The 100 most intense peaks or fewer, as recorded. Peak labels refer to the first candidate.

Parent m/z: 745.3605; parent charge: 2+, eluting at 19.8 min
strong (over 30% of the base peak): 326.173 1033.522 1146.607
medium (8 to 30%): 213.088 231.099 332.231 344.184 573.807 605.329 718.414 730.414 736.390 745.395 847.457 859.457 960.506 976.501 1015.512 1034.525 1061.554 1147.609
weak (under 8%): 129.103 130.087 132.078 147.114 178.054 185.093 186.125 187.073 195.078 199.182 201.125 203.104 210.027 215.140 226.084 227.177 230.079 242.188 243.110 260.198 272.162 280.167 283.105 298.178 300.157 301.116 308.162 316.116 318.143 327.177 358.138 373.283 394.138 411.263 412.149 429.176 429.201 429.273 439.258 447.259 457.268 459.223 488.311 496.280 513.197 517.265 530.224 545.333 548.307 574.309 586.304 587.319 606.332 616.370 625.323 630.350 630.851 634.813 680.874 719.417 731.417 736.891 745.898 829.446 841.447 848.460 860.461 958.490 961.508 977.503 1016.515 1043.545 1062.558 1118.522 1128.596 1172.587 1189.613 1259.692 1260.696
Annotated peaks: 147.114 = y1+ +K; 260.198 = y2+ +L; 373.283 = y3+ +L; 488.311 = y4+ +D; 545.333 = y5+ +G; 616.370 = y6+ +A; 730.414 = y7+ +N; 859.457 = y8+ +E; 960.506 = y9+ +T; 1061.554 = y10+ +T; 1189.613 = y11+ +Q; 187.073 = b2+ +AD; 301.116 = b3+ +N; 429.176 = b4+ +Q; 530.224 = b5+ +T; 129.103 = y1-H2O+; 130.087 = y1-NH3+; 242.188 = y2-H2O+; 841.447 = y8-H2O+; 1043.545 = y10-H2O+; 1172.587 = y11-NH3+; 586.304 = y11-H2O++; 283.105 = b3-H2O+; 412.149 = b4-NH3+; 513.197 = b5-NH3+; 243.110 = int(NAG); 358.138 = int(DNQ); 731.417 = y7+ isotope; 860.461 = y8+ isotope; 961.508 = y9+ isotope; 1062.558 = y10+ isotope
Possible identities:
1. ADNQTTENAGDLLK 99%
Elemental formula: C60H100N18O26; Calculated mass: 1488.7056 Da; Share of listed intensity explained: 25%; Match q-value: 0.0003; Protein's organism: Kuenenia stuttgartiensis; Measured neutral mass: 1488.706 Da; Residues the ladder does not order: A1-D2
Probable co-eluting peptide: ETIIGEEIGTDGKK/2 at m/z 745.39, with 231.099 = b2+; 332.231 = y3+; 344.184 = b3+; 447.259 = y4+; 457.268 = b4+; 548.307 = y5+; 605.329 = y6+; 718.414 = y7+; 847.457 = y8+; 976.501 = y9+; 1033.522 = y10+; 1146.607 = y11+; 1259.692 = y12+

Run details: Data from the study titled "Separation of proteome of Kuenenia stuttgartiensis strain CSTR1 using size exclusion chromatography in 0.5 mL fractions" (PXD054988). Species: Candidatus Kuenenia stuttgartensis. The sample: run type: fraction series; strain: CSTR1; material: cell extract; extract: size exclusion fraction F3 (0.5 mL); fraction: F3. Proteolysis was carried out with trypsin. These are HCD spectra acquired on Orbitrap Fusion.